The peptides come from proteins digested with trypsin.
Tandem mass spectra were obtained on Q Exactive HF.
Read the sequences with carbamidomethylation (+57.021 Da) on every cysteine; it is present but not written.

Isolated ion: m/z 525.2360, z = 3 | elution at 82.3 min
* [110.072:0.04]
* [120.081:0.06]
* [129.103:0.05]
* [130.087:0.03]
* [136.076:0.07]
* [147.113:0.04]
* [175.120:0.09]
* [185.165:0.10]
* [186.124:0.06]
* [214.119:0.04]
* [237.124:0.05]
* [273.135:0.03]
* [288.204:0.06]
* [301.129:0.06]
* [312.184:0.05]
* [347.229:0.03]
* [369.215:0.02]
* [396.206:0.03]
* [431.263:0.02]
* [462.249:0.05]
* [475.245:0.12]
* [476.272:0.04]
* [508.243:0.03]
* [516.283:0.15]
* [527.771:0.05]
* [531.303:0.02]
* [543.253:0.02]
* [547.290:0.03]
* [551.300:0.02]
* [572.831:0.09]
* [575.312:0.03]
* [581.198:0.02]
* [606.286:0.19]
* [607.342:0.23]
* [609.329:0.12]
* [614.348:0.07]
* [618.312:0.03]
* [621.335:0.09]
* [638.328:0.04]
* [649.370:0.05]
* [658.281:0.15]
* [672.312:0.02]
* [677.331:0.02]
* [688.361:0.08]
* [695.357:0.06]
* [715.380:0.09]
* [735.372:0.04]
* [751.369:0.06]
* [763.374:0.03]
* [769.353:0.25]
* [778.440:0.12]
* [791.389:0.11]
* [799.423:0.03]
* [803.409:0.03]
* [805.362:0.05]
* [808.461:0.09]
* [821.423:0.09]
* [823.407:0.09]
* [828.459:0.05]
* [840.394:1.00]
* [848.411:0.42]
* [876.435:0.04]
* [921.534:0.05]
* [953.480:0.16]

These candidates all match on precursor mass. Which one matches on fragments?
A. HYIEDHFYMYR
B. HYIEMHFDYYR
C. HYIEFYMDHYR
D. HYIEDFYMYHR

HYIEDFYMYHR, option D. b and y ions matched: 4 for A, 3 for B, 4 for C and 8 for D.

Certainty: almost certain
Explained peaks: y5 = 769.353; y4 = 606.286; b5 = 658.281; y3 = 475.245; y1 = 175.120; Imm-Y = 136.076; Imm-F = 120.081; b2 = 301.129; b6 = 805.362; y2 = 312.184; Imm-H = 110.072; b3-H2O = 396.206; a2 = 273.135; b4 = 543.253